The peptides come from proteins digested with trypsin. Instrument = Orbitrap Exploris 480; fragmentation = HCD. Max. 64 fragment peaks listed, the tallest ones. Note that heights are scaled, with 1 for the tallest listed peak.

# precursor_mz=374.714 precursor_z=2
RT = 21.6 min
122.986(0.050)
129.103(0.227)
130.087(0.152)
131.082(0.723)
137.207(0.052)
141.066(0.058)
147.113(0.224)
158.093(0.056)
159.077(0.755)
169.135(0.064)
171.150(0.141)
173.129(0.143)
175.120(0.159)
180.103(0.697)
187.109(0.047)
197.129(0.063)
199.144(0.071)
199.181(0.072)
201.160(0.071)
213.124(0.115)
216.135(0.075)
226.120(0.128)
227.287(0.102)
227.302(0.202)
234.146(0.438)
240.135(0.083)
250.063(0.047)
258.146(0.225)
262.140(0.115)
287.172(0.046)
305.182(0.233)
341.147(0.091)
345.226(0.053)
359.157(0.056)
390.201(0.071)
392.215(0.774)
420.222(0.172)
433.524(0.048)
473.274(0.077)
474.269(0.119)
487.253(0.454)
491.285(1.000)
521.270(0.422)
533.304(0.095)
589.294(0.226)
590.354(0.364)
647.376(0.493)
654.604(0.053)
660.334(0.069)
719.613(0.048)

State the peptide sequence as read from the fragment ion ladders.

At charge 2+, a precursor m/z of 374.714 gives a neutral mass of 747.413 Da.

y series (read from the C-terminus; start 19.018, water plus a proton):
y1 147.113: +128.095 = K
y2 234.146: +87.033 = S
y3 305.182: +71.036 = A
y4 392.215: +87.033 = S
y5 491.285: +99.070 = V
y6 590.354: +99.069 = V
y7 647.376: +57.022 = G
The whole peptide (MH+) lies 101.04 above the last y ion, matching T

The b series goes from the N-terminus, and its starting value is a proton (1.007):
b2 159.077: +158.070 = possibly A + S, or G + T
b3 258.146: +99.069 = V

TGVVSASK matches; calculated mass 747.413 Da.

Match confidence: confident, 99%
Ions assigned:
* 491.285 = y5
* 392.215 = y4
* 159.077 = b2
* 131.082 = a2
* 647.376 = y7
* 234.146 = y2
* 590.354 = y6
* 305.182 = y3
* 129.103 = y1-H2O
* 258.146 = b3
* 147.113 = y1
* 130.087 = y1-NH3
* 171.150 = internal-VV-CO
* 240.135 = b3-H2O
* 473.274 = y5-H2O
* 216.135 = y2-H2O
* 199.144 = internal-VV
* 141.066 = b2-H2O
* 187.109 = internal-VS
* 287.172 = y3-H2O